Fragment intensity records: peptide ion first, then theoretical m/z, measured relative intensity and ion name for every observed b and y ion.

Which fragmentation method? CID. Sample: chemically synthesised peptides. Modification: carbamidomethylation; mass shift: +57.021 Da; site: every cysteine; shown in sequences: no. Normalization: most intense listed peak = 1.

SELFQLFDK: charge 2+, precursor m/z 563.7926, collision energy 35
217.08 <0.41> [b2], 261.65 <0.01> [y4²⁺], 262.14 <0.13> [y2],
330.17 <0.24> [b3], 409.21 <0.22> [y3], 455.76 <0.21> [y7²⁺],
477.23 <0.13> [b4], 520.28 <0.01> [y8²⁺], 522.29 <0.22> [y4],
605.29 <0.07> [b5], 650.35 <0.36> [y5], 718.38 <0.13> [b6],
797.42 <0.77> [y6], 865.45 <0.12> [b7], 910.50 <1.00> [y7],
980.47 <0.10> [b8]

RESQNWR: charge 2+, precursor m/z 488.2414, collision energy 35
175.12 <0.49> [y1], 251.12 <0.04> [b4²⁺], 286.15 <0.32> [b2],
302.15 <0.10> [y4²⁺], 308.15 <0.07> [b5²⁺], 345.67 <0.18> [y5²⁺],
361.20 <0.21> [y2], 373.18 <0.37> [b3], 401.19 <0.19> [b6²⁺],
410.19 <0.43> [y6²⁺], 475.24 <0.59> [y3], 501.24 <0.44> [b4],
603.30 <0.37> [y4], 615.28 <0.87> [b5], 690.33 <1.00> [y5],
801.36 <0.75> [b6], 819.37 <0.69> [y6]

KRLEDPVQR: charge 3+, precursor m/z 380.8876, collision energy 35
175.12 <0.01> [y1], 250.15 <0.31> [y4²⁺], 264.17 <0.01> [b4²⁺],
285.20 <0.02> [b2], 303.18 <0.18> [y2], 307.67 <0.03> [y5²⁺],
321.68 <1.00> [b5²⁺], 370.21 <0.02> [b6²⁺], 402.25 <0.06> [y3],
419.74 <0.03> [b7²⁺], 499.30 <0.68> [y4], 506.78 <0.02> [y8²⁺],
614.33 <0.01> [y5], 642.36 <0.06> [b5]

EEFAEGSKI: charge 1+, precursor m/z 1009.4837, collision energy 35
347.23 <0.06> [y3], 404.25 <0.64> [y4], 406.16 <0.11> [b3],
477.20 <0.08> [b4], 533.29 <0.39> [y5], 604.33 <0.37> [y6],
606.24 <0.21> [b5], 663.26 <0.14> [b6], 750.29 <0.48> [b7],
751.40 <1.00> [y7], 878.39 <0.36> [b8], 880.44 <0.24> [y8]